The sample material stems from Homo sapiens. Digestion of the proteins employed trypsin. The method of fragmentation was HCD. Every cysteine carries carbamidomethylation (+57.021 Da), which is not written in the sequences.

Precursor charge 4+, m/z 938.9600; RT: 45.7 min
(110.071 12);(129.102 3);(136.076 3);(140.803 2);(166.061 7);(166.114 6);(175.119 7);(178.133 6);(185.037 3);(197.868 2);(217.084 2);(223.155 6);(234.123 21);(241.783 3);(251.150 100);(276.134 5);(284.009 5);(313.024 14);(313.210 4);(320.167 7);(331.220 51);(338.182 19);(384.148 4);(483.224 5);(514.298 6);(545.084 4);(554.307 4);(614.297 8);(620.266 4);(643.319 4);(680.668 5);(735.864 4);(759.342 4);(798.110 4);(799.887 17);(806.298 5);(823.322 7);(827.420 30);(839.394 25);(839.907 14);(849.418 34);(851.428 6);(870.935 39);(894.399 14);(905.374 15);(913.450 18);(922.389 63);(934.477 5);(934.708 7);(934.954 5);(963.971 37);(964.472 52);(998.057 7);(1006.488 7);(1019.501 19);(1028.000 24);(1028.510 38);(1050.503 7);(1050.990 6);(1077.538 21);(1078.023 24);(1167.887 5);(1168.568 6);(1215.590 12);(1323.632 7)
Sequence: LHSFESHKDEIFQVQWSPHNETILASSGTDRR via the M+1 peak
Confidence in the match: strong
Other candidates: n/a
Mods: none
Calculated mass: 3750.8139 Da
Cleavages seen: 13 of 31
From protein: Histone-binding protein RBBP4 (RBBP4, Q09028)
Observed mass: 3751.811 Da (M+1 peak)
Stretches of unproven order: L1-H2, F4-E5, S6-I11, P18-L24, A25-D30
Peak identities:
* 110.071 = Imm-H
* 166.114 = y2(2+)
* 175.119 = y1
* 217.084 = int ES
* 223.155 = a2
* 234.123 = b4-18(2+)
* 251.150 = b2
* 276.134 = int FQ
* 313.210 = y2-18
* 320.167 = b3-18
* 331.220 = y2
* 338.182 = b3
* 614.297 = b5
* 735.864 = b12(2+)
* 799.887 = b13(2+)
* 827.420 = y15(2+)
* 849.418 = y8
* 870.935 = y16(2+)
* 913.450 = b15(2+)
* 963.971 = y17(2+)
* 964.472 = y17(2+) M+1
* 1006.488 = b16(2+)
* 1019.501 = y18-17(2+)
* 1028.000 = y18(2+)
* 1028.510 = y18(2+) M+1
* 1077.538 = y19(2+)
* 1167.887 = y30(3+)
* 1323.632 = b11